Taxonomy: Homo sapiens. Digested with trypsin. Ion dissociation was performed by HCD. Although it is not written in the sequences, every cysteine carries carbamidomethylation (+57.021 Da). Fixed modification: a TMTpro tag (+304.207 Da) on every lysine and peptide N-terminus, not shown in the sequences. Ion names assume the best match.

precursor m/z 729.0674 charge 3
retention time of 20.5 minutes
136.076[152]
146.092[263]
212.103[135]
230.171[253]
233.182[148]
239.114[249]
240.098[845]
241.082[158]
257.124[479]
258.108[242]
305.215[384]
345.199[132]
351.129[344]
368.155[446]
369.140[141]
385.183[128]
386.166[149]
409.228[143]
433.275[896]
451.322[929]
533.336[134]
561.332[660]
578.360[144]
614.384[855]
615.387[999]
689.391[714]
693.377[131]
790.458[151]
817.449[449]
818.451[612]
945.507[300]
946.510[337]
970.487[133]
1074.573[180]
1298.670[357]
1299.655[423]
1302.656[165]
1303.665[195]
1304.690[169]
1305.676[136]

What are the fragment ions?
y1 at 451.322, y2 at 614.384, b1 at 433.275, b2 at 561.332, b3 at 689.391, b4 at 817.449, b5 at 945.507, a2 at 533.336, internal-QQE-H2O at 368.155, internal-QQQ at 385.183, internal-QQE at 386.166, immonium Y at 136.076, tag ion at 305.215, b5+i at 946.510

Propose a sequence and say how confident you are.
QQQQQQQEQLYK, very high, 99%

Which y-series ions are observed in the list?
y1 and y2.